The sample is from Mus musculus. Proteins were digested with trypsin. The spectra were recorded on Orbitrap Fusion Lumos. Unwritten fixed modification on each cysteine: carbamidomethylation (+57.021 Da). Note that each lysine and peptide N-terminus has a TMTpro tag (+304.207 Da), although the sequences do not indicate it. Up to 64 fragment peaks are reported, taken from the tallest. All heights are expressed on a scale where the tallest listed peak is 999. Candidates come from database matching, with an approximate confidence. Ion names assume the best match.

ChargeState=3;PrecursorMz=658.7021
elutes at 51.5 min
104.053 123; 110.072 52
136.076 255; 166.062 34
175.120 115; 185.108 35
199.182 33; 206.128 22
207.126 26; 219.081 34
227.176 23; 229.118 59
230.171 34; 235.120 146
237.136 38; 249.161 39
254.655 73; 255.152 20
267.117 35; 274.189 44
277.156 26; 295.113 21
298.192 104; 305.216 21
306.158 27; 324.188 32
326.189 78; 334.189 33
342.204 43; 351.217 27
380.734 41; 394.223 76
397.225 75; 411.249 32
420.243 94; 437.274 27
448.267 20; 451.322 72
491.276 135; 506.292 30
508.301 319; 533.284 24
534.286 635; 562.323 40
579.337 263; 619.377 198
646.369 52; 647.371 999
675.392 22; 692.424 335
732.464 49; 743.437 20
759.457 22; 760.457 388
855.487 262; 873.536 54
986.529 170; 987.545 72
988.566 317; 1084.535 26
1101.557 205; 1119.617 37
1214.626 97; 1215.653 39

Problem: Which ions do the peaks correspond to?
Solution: {"175.120": "y1", "274.189": "y2", "411.249": "y3", "206.128": "y3++", "508.301": "y4", "254.655": "y4++", "579.337": "y5", "692.424": "y6", "855.487": "y7", "986.529": "y8", "1101.557": "y9", "420.243": "b1", "534.286": "b2", "647.371": "b3", "760.457": "b4", "873.536": "b5", "988.566": "b6", "1119.617": "b7", "394.223": "y3-NH3", "491.276": "y4-NH3", "675.392": "y6-NH3", "1084.535": "y9-NH3", "743.437": "b4-NH3", "506.292": "a2", "619.377": "a3", "732.464": "a4", "987.545": "p++", "199.182": "int(LL-CO)", "207.126": "int(PH-CO)", "227.176": "int(LL)", "229.118": "int(LD)", "235.120": "int(PH)", "237.136": "int(HV)", "249.161": "int(YL-CO)", "267.117": "int(MY-CO)", "277.156": "int(YL)", "295.113": "int(MY)", "306.158": "int(APH)", "334.189": "int(PHV)", "342.204": "int(LLD)", "104.053": "immonium M", "110.072": "immonium H", "136.076": "immonium Y", "305.216": "whole tag"}

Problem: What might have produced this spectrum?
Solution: {"DNLLLDMYLAPHVR": 0.99}

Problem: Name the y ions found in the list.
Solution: y1, y2, y3, y4, y5, y6, y7, y8 and y9.

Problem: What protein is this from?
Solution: COP9 signalosome complex subunit 1 (Gps1, Q99LD4), residues 330 to 343.

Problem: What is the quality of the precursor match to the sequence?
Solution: Taking 658.6982 as the calculated m/z, the error equals +5.9 ppm.